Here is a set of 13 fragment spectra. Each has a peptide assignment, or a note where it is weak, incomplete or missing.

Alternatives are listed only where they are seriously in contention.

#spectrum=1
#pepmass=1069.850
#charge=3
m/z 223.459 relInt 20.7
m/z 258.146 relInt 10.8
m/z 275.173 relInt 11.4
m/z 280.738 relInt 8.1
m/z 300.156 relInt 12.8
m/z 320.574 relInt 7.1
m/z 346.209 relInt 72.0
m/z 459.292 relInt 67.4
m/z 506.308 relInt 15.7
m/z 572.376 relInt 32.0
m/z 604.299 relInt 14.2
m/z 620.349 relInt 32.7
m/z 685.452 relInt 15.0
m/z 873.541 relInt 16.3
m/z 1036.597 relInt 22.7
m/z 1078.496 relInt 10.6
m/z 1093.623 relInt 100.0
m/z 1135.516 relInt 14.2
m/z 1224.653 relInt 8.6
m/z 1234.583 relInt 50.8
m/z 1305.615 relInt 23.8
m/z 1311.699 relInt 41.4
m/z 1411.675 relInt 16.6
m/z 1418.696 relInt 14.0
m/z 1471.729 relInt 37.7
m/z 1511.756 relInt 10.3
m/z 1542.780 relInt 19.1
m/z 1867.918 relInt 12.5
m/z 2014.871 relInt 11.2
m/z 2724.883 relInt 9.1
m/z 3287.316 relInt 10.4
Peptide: VVHGINPDMDGVALDMAC[Carbamidomethyl]SMGYSTLLLAQK picked at isotope +1 [0.99]
Source protein: Putative methyltransferase type 11 (NVIE_007720, A0A060HN51)
Residues: 146-175
Species: Nitrososphaera viennensis
Fragment assignments: 1093.623 (y10) | 346.209 (y3) | 459.292 (y4) | 1234.583 (b12) | 1311.699 (y12) | 1471.729 (y13) | 620.349 (b6) | 572.376 (y5) | 1305.615 (b13) | 1036.597 (y9) | 1542.780 (y14) | 873.541 (y8) | 506.308 (b5) | 685.452 (y6) | 1135.516 (b11) | 1418.696 (b14) | 300.156 (internal-ALD) | 275.173 (y2) | 258.146 (y2-NH3) | 1078.496 (b10) | 1224.653 (y11)

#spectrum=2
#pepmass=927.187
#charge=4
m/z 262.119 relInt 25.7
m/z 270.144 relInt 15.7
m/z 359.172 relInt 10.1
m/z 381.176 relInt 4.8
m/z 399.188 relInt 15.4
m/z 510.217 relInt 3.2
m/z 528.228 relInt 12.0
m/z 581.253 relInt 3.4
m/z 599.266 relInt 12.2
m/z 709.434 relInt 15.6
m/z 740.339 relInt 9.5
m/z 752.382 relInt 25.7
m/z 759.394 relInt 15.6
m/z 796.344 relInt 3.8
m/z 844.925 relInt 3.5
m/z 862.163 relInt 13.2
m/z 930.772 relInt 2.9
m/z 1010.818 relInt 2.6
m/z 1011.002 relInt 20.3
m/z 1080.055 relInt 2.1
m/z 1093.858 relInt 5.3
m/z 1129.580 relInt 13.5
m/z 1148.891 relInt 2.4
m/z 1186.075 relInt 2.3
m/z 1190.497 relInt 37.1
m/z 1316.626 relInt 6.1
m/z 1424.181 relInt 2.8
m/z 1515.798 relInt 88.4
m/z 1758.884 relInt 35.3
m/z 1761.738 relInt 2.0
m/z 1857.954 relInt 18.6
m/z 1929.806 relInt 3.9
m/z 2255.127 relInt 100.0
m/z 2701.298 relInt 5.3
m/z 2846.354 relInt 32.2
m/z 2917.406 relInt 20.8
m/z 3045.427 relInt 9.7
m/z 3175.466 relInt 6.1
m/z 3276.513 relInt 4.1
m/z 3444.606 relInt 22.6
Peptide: NFPATEEAGSAFNDPHYVAGN[Deamidated]TRGSHHMPLQPVR [0.85]
Source protein: Fructose-1,6-bisphosphate aldolase/phosphatase (fbp, A0A060HR72)
Residues: 242-275
Species: Nitrososphaera viennensis
Fragment assignments: 2255.127 (y20) | 1515.798 (y13) | 1758.884 (y16) | 2846.354 (y26) | 262.119 (b2) | 752.382 (y20^3) | 3444.606 (y32) | 2917.406 (y27) | 1011.002 (y18^2) | 1857.954 (y17) | 270.144 (internal-PAT) | 709.434 (y6) | 399.188 (internal-PATE) | 599.266 (internal-PATEEA) | 528.228 (internal-PATEE) | 359.172 (b3) | 3175.466 (y29) | 3276.513 (y30) | 1148.891 (y32^3)

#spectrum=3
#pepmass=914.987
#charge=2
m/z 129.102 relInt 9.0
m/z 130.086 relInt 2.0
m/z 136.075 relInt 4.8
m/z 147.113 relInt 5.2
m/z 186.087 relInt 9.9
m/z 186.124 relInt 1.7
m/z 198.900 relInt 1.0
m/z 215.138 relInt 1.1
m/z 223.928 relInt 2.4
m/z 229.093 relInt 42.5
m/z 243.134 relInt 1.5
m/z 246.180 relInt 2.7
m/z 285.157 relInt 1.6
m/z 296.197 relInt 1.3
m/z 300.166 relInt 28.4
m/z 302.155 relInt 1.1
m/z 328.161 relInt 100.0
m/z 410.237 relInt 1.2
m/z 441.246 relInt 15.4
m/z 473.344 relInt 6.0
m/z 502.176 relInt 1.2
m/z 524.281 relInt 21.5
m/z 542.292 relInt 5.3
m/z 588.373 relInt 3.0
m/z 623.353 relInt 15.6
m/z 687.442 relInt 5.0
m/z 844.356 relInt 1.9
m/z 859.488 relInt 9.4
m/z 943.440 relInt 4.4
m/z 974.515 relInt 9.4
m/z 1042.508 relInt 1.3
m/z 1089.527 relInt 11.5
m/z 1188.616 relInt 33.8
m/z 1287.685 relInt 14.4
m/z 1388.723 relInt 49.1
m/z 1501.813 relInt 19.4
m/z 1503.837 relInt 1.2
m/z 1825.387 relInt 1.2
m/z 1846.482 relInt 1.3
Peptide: [Carbamyl]-ANVITVVDDGDVDKVVK [0.90]
Source protein: Nitrogen regulatory protein P-II (NVIE_013340, A0A060HPU0)
Residues: 61-77
Species: Nitrososphaera viennensis
Fragment assignments: 328.161 (b3) | 1388.723 (y13) | 229.093 (b2) | 1188.616 (y11) | 300.166 (a3) | 524.281 (b5-H2O) | 1501.813 (y14) | 623.353 (b6-H2O) | 441.246 (b4) | 1287.685 (y12) | 974.515 (y9) | 859.488 (y8) | 129.102 (y1-H2O) | 473.344 (y4) | 542.292 (b5) | 147.113 (y1) | 687.442 (y6) | 588.373 (y5) | 246.180 (y2) | 130.086 (y1-NH3) | 215.138 (internal-IT)

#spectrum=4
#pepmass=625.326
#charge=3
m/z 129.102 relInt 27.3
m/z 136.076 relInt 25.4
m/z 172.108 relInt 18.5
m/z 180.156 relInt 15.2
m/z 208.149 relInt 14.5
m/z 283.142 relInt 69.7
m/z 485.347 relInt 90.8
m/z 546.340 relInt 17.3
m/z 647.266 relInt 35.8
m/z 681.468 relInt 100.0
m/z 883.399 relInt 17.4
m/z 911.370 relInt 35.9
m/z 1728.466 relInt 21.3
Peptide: M[Oxidation]RPMDYTPGQPVPLKK [0.55]; else MRPM[Oxidation]DYTPGQPVPLKK [0.35]
Positional isomers that this scan does not fully resolve.
Source protein: 4Fe-4S ferredoxin iron-sulfur binding domain protein (NVIE_020610, A0A060HLF0)
Residues: 71-86
Species: Nitrososphaera viennensis
Fragment assignments for the first candidate: 681.468 (y6) | 485.347 (y4) | 283.142 (internal-PGQ) | 911.370 (b7) | 647.266 (b5) | 129.102 (y1-H2O) | 136.076 (immonium Y)

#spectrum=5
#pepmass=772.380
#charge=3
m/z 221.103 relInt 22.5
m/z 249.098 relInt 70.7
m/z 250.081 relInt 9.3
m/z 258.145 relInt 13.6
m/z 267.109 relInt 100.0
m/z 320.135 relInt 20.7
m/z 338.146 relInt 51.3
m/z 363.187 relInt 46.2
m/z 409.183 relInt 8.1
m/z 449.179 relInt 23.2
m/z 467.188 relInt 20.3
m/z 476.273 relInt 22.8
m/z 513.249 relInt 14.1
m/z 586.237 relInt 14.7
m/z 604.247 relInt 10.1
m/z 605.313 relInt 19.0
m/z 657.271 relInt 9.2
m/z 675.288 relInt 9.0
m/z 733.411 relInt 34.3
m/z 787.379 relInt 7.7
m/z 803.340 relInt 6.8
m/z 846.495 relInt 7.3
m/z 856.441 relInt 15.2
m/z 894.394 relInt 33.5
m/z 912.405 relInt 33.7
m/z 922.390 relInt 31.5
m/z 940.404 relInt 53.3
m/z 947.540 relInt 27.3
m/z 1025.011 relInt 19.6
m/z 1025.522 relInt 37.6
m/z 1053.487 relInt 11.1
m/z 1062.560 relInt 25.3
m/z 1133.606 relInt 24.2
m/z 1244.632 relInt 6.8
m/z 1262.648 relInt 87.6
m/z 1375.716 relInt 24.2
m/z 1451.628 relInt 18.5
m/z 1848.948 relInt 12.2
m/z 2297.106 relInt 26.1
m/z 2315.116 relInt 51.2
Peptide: none found

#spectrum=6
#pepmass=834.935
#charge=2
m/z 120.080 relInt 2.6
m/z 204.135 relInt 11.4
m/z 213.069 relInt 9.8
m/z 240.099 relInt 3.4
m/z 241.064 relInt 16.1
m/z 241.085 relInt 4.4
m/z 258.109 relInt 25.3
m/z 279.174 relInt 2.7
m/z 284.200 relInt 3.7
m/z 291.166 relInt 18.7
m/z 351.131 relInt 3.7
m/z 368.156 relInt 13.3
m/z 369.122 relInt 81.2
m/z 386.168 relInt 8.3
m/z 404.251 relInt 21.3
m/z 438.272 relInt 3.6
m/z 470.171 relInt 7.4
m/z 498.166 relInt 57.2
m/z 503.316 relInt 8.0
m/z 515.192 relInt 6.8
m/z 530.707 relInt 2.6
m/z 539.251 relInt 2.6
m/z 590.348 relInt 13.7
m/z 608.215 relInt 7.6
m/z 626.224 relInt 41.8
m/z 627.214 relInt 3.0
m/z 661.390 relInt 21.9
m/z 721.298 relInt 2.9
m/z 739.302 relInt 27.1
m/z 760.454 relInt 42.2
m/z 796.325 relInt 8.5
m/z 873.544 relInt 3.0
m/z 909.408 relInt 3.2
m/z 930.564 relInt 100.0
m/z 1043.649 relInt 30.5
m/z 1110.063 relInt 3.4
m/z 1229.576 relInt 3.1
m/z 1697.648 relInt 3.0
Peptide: C[Pyro-carbamidomethyl]PQEQIGIVASVLSGK [0.75]
Fragment assignments: 930.564 (y10) | 369.122 (b3) | 498.166 (b4) | 760.454 (y8) | 626.224 (b5) | 1043.649 (y11) | 739.302 (b6) | 258.109 (internal-QE) | 661.390 (y7) | 404.251 (y4) | 291.166 (y3) | 241.064 (b2) | 590.348 (y6) | 368.156 (internal-QEQ-H2O) | 204.135 (y2) | 213.069 (a2) | 796.325 (b7) | 386.168 (internal-QEQ) | 503.316 (y5) | 608.215 (b5-H2O) | 470.171 (a4) | 240.099 (internal-QE-H2O) | 909.408 (b8) | 873.544 (y9) | 721.298 (b6-H2O)

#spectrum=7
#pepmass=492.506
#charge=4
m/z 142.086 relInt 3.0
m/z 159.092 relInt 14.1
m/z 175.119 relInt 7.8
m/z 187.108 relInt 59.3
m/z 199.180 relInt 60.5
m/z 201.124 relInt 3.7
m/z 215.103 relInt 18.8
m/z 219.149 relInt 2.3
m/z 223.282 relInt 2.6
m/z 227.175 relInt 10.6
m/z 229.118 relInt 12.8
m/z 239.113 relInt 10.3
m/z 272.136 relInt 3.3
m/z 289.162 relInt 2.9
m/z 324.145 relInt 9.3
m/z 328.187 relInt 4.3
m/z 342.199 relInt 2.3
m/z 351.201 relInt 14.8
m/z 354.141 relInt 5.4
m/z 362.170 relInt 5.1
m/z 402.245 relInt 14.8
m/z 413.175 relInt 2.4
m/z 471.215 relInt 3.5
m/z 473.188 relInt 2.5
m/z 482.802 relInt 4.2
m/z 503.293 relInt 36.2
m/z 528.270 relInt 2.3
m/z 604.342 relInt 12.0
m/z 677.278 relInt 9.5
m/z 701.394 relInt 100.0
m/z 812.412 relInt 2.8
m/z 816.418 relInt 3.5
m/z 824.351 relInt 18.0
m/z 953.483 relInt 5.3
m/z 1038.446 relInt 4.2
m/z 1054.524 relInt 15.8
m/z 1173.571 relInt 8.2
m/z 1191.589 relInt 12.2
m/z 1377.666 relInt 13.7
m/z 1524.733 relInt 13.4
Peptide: LLDVFWHTHDPTTLNR picked at isotope +2 [0.99]
Source protein: Peptide methionine sulfoxide reductase MsrA (msrA, A0A060HLH1)
Residues: 71-86
Species: Nitrososphaera viennensis
Fragment assignments: 701.394 (y6) | 199.180 (a2) | 187.108 (internal-DV-CO) | 503.293 (y4) | 215.103 (internal-DV) | 1054.524 (y9) | 402.245 (y3) | 351.201 (y6^2) | 159.092 (immonium W) | 1377.666 (y11) | 1524.733 (y12) | 229.118 (internal-LD) | 1191.589 (y10) | 604.342 (y5) | 227.175 (b2) | 239.113 (internal-HT) | 324.145 (internal-WH) | 1173.571 (y10-H2O) | 175.119 (y1) | 354.141 (internal-THD) | 953.483 (y8) | 362.170 (internal-DVF) | 328.187 (internal-LDV) | 201.124 (internal-LD-CO) | 471.215 (internal-FWH) | 816.418 (y7) | 272.136 (y2-NH3) | 289.162 (y2) | 812.412 (y13^2) | 342.199 (b3)

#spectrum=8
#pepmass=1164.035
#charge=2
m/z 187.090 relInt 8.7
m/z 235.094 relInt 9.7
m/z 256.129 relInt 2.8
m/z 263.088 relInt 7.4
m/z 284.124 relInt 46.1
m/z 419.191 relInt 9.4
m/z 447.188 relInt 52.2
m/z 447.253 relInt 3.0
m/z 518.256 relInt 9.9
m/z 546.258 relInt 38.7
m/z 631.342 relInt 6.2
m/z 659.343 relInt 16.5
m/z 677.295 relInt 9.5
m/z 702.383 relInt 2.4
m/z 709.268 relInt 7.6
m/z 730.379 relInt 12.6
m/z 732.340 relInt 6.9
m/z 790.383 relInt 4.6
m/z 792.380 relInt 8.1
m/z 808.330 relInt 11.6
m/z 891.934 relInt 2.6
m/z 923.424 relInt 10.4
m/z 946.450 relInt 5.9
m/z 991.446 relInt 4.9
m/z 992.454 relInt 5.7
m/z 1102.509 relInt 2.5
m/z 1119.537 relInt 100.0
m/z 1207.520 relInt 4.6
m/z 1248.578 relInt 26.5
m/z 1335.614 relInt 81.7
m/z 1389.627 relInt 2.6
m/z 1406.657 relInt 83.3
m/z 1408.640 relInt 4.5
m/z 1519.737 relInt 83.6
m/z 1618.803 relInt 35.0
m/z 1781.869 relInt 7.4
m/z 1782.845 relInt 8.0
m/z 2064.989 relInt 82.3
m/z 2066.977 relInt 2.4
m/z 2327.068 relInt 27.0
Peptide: MMPGEYVLASEPVMC[Carbamidomethyl]NTNRK [0.99]
Source protein: Urease subunit beta (ureB1, A0A060HQ93)
Residues: 27-46
Species: Nitrososphaera viennensis
Termini: one end was not made by the enzyme
Fragment assignments: 1119.537 (y9) | 1519.737 (y13) | 1406.657 (y12) | 2064.989 (y18) | 1335.614 (y11) | 447.188 (internal-PGEY) | 284.124 (internal-PGE) | 546.258 (internal-PGEYV) | 1618.803 (y14) | 2327.068 (p) | 1248.578 (y10) | 659.343 (internal-PGEYVL) | 808.330 (b7) | 923.424 (y7) | 235.094 (a2) | 792.380 (y6) | 709.268 (b6) | 263.088 (b2) | 1781.869 (y15) | 992.454 (b9) | 1389.627 (y12-NH3) | 1102.509 (y9-NH3)

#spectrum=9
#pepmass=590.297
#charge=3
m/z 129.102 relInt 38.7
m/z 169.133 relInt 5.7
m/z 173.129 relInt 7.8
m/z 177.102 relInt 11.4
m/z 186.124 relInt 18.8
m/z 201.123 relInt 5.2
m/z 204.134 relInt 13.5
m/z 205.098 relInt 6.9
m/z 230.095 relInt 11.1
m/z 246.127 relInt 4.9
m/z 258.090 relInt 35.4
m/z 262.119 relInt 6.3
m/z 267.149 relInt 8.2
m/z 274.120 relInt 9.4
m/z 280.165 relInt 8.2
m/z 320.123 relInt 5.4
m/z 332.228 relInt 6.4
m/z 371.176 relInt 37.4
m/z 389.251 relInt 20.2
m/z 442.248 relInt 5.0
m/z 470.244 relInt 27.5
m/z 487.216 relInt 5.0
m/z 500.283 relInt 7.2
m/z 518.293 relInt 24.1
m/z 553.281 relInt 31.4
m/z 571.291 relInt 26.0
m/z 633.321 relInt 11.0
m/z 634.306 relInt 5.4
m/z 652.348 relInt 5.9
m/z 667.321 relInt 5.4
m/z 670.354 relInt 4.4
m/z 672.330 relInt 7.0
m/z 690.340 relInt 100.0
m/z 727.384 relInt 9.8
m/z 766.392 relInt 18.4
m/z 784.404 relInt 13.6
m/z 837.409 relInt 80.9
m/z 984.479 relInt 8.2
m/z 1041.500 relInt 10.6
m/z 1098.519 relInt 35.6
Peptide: PC[Carbamidomethyl]LVTVGGFFGDEGKGK picked at isotope +1 [0.99]
Source protein: Adenylosuccinate synthetase (purA, A0A060HL88)
Residues: 2-18
Species: Nitrososphaera viennensis
Fragment assignments: 690.340 (y7) | 837.409 (y8) | 129.102 (y1-H2O) | 371.176 (b3) | 1098.519 (y11) | 258.090 (b2) | 553.281 (b5-H2O) | 470.244 (b4) | 571.291 (b5) | 518.293 (y5) | 389.251 (y4) | 186.124 (y2-H2O) | 766.392 (b8-H2O) | 784.404 (b8) | 204.134 (y2) | 177.102 (internal-GF-CO) | 230.095 (a2) | 633.321 (y6) | 1041.500 (y10) | 727.384 (b7) | 274.120 (internal-C[Carbamidomethyl]L) | 984.479 (y9) | 173.129 (internal-VT-CO) | 500.283 (y5-H2O) | 672.330 (y7-H2O) | 205.098 (internal-GF) | 332.228 (y3) | 262.119 (internal-GGF) | 652.348 (b6-H2O) | 320.123 (internal-FGD) | 201.123 (internal-VT) | 442.248 (a4) | 246.127 (internal-C[Carbamidomethyl]L-CO) | 670.354 (b6)

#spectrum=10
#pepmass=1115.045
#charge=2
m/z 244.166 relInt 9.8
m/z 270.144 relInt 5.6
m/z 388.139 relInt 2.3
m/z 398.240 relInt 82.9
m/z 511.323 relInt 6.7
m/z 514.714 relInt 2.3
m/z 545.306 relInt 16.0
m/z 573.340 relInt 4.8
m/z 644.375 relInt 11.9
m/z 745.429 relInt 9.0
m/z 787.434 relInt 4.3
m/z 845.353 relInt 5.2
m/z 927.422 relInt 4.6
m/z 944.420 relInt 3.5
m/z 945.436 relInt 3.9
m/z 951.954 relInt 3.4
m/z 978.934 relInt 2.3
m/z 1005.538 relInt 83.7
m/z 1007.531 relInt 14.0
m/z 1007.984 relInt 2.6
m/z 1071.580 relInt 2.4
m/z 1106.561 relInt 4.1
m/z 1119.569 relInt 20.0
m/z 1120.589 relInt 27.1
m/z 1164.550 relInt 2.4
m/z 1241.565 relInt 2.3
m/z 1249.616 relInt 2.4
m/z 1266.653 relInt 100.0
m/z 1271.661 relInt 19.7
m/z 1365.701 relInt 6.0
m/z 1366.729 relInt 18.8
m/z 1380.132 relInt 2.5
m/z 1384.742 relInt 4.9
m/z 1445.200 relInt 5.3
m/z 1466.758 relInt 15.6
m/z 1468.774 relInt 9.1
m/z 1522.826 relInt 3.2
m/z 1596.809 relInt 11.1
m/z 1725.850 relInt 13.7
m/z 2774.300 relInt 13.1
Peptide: SSLSEEETVFNPYTVEQLR picked at isotope +1 [0.90]
Source protein: ORC1-type DNA replication protein (cdc6-3, A0A060HIA6)
Residues: 213-231
Species: Nitrososphaera viennensis
Fragment assignments: 1266.653 (y10) | 1005.538 (y8) | 1119.569 (y9) | 545.306 (y4) | 1466.758 (y12) | 644.375 (y5) | 745.429 (y6) | 1365.701 (y11) | 270.144 (b3-H2O) | 845.353 (b8-H2O) | 944.420 (b9-H2O) | 1249.616 (y10-NH3)

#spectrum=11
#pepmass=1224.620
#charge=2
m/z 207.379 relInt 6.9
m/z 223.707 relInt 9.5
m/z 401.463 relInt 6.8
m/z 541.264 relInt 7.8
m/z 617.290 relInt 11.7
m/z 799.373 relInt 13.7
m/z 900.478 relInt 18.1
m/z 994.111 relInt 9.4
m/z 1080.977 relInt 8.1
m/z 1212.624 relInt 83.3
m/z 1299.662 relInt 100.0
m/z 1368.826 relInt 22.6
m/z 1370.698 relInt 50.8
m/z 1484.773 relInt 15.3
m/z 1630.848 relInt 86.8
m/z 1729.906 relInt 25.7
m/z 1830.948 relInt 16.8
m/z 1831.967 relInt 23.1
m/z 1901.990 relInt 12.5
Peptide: AAQSGMATVFLASPNTPEERLEK picked at isotope +1 [0.90]
Source protein: Tryptophan synthase alpha chain (trpA, A0A060HHB2)
Residues: 147-169
Species: Nitrososphaera viennensis
Fragment assignments: 1299.662 (y11) | 1630.848 (y14) | 1212.624 (y10) | 1370.698 (y12) | 1729.906 (y15) | 900.478 (y7) | 1830.948 (y16) | 799.373 (b9-H2O) | 1901.990 (y17)

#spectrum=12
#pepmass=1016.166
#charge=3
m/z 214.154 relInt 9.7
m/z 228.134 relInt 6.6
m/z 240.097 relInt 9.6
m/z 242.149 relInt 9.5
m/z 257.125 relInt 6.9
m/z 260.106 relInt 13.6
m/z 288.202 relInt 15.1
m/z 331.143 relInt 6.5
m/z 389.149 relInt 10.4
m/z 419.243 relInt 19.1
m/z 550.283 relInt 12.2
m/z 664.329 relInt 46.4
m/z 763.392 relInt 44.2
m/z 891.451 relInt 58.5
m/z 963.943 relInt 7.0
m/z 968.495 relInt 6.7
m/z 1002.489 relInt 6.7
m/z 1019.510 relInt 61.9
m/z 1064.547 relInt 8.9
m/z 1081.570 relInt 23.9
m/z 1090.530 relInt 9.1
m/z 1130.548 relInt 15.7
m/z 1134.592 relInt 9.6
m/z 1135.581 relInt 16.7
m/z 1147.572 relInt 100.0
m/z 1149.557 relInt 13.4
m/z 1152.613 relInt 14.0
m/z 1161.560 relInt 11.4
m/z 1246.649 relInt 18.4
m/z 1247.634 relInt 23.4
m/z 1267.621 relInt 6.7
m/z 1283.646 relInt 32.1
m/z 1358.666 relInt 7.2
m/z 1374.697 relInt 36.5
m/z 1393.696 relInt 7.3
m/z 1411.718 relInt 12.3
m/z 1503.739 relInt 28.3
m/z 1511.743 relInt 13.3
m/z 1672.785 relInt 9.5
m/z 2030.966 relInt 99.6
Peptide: QLEGQRQQIAMQMEQVQQQVNMMLR picked at isotope +1 [0.99]
Source protein: Prefoldin subunit alpha (pfdA, A0A060HV45)
Residues: 148-172
Species: Nitrososphaera viennensis
Fragment assignments: 1147.572 (y9) | 1019.510 (y8) | 891.451 (y7) | 664.329 (y5) | 763.392 (y6) | 1374.697 (y11) | 1283.646 (b11) | 1503.739 (y12) | 1081.570 (b9) | 419.243 (y3) | 1246.649 (y10) | 1135.581 (b10-NH3) | 1130.548 (y9-NH3) | 288.202 (y2) | 1152.613 (b10) | 260.106 (internal-MQ) | 1411.718 (b12) | 550.283 (y4) | 389.149 (internal-QME) | 214.154 (a2) | 1134.592 (b10-H2O) | 242.149 (b2) | 1064.547 (b9-NH3) | 1393.696 (b12-H2O) | 257.125 (internal-QQ) | 1002.489 (y8-NH3) | 968.495 (b8) | 228.134 (internal-QV) | 331.143 (internal-AMQ)

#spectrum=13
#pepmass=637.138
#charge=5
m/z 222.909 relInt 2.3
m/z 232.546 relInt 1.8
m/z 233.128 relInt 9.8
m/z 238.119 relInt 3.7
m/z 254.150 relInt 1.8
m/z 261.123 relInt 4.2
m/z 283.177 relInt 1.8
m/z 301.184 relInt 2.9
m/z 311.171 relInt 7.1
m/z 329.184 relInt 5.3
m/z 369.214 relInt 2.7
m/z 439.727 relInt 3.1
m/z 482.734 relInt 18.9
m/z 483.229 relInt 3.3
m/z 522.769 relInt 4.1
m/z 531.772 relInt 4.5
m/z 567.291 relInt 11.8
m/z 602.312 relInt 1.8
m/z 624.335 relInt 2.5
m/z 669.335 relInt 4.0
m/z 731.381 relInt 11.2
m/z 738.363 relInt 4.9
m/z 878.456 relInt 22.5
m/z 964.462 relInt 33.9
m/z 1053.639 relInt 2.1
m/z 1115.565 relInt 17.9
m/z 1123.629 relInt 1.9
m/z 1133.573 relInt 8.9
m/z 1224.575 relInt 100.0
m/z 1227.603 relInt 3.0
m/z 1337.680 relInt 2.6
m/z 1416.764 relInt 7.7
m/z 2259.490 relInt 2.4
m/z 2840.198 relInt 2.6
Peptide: HTHLEIFPSAILGVGASIIPYPEHNQSPR picked at isotope +1 [0.90]
Source protein: DNA-directed RNA polymerase subunit beta (rpoB, A0A060HG39)
Residues: 600-628
Species: Nitrososphaera viennensis
Fragment assignments: 1224.575 (y10) | 964.462 (y8) | 878.456 (b7) | 482.734 (y8^2) | 1115.565 (b10-H2O) | 567.291 (b10^2) | 731.381 (b6) | 233.128 (internal-PY-CO) | 1133.573 (b10) | 1416.764 (b13) | 329.184 (internal-GASI) | 738.363 (y6) | 531.772 (b9^2) | 261.123 (internal-PY) | 522.769 (b9-H2O^2) | 669.335 (y11^2) | 439.727 (b7^2) | 369.214 (internal-PSAI)

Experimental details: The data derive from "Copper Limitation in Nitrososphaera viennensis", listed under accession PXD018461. In terms of species, the sample is from Nitrososphaera viennensis EN76. Digestion was done with trypsin. Acquired on Q Exactive Plus. Charge deconvolution was applied to those fragments whose charge was readable.